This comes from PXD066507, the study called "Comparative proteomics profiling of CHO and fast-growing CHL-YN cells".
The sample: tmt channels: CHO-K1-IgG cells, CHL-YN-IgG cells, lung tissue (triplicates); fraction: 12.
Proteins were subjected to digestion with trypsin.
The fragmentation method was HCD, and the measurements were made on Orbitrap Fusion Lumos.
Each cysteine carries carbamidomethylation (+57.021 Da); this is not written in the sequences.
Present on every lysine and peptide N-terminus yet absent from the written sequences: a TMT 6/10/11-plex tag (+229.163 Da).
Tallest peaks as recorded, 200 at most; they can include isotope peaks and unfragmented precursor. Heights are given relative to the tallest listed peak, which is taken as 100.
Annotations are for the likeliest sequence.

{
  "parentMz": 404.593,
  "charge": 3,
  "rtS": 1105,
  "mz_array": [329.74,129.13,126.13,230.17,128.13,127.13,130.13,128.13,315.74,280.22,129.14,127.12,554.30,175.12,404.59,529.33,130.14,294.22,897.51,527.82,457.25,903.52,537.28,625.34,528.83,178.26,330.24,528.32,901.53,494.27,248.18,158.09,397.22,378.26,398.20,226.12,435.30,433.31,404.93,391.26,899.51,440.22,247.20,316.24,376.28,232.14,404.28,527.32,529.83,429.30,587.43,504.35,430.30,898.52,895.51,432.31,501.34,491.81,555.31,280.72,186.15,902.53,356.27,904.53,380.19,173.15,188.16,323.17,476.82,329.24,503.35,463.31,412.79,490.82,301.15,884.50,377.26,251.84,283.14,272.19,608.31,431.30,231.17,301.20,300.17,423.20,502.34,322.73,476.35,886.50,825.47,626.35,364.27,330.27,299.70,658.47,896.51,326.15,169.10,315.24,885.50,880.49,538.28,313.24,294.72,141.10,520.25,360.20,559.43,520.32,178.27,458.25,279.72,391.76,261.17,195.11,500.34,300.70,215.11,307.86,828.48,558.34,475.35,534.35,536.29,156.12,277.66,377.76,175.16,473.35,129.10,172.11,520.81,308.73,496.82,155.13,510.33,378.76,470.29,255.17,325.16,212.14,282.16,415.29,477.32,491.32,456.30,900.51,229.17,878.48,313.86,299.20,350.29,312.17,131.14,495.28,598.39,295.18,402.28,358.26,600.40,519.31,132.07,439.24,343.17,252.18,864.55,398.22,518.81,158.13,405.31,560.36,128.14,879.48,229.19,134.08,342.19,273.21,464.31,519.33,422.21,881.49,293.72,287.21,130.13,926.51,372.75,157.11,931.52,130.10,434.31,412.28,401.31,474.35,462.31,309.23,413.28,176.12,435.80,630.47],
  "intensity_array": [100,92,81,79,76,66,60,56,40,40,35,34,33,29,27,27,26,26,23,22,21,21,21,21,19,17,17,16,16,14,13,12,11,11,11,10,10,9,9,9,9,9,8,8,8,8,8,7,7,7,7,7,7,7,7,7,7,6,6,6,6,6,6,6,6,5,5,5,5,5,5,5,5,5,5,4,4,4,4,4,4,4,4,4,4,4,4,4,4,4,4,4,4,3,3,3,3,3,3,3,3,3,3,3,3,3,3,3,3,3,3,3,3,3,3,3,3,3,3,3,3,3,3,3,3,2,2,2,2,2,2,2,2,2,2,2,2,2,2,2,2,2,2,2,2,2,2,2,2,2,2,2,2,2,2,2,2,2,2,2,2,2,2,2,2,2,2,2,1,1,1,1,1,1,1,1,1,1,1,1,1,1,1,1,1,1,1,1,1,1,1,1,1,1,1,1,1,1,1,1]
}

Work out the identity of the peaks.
[(175.12, "y1 +R"), (232.14, "y2 +G"), (360.20, "y3 +Q"), (457.25, "y4 +P"), (554.30, "y5 +P"), (277.66, "y5++"), (625.34, "y6 +A"), (587.43, "b1 +K"), (294.22, "b1++"), (658.47, "b2 +A"), (329.74, "b2++"), (378.26, "b3++ +P"), (490.82, "b5++ +PQ"), (519.33, "b6++ +G"), (157.11, "y1-H2O"), (158.09, "y1-NH3"), (215.11, "y2-NH3"), (342.19, "y3-H2O"), (343.17, "y3-NH3"), (439.24, "y4-H2O"), (440.22, "y4-NH3"), (537.28, "y5-NH3"), (608.31, "y6-NH3"), (559.43, "a1"), (630.47, "a2"), (404.59, "precursor+++"), (283.14, "internal PQG"), (323.17, "internal PPQ"), (380.19, "internal PPQG"), (230.17, "cleaved tag"), (126.13, "reporter"), (127.12, "reporter"), (127.13, "reporter"), (128.13, "reporter"), (128.13, "reporter"), (128.14, "reporter"), (129.13, "reporter"), (129.14, "reporter"), (130.13, "reporter"), (130.13, "reporter"), (130.14, "reporter"), (131.14, "reporter"), (176.12, "y1 M+1"), (231.17, "cleaved tag M+1"), (294.72, "b1++ M+1"), (330.24, "b2++ M+1"), (378.76, "b3++ M+1"), (404.93, "precursor+++ M+1"), (458.25, "y4 M+1"), (491.32, "b5++ M+1"), (538.28, "y5-NH3 M+1"), (555.31, "y5 M+1"), (626.35, "y6 M+1")]

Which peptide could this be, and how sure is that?
KAPPQGR, probability 99%

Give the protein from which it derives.
Vesicle-fusing ATPase (NSF, P18708), residues 632 to 638.